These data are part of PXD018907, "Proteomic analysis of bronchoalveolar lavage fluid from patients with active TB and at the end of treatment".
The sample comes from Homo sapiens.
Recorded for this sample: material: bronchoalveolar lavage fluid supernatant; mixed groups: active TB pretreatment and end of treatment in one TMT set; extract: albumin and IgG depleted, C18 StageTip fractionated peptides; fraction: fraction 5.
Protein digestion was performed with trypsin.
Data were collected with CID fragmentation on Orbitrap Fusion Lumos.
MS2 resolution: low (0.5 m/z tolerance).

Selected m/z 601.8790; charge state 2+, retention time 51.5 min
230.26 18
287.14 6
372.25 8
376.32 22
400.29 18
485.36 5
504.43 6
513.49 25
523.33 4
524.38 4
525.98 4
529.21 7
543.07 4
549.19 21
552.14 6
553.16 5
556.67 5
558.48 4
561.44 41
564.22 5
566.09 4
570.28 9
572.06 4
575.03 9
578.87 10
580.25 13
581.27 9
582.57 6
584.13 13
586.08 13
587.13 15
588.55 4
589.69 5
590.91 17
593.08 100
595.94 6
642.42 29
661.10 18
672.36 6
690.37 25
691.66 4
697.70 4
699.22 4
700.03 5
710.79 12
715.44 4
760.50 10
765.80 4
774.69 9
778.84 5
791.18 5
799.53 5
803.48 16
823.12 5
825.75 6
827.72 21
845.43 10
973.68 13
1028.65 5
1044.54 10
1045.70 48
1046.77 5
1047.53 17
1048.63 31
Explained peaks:
376.32: y1
504.43: y2
561.44: y3
690.37: y4
803.48: y5
287.14: b1
400.29: b2
513.49: b3
642.42: b4
672.36: y4-H2O
372.25: a2
485.36: a3
799.53: a6
593.08: parent-H2O^2+
Best match: [TMT6plex]-GLIEGQK[TMT6plex]
Match confidence: high
Alternative assignments: none found
Monoisotopic mass: 1201.7436 Da | Precursor error: -0.1 ppm | Protein match: Aldehyde dehydrogenase, dimeric NADP-preferring (ALDH3A1, P30838) | Residues: 296-302 | Species: Homo sapiens | Observed mass: 1201.743 Da | Peptide ends: one end was not made by the enzyme | Order taken from the database: none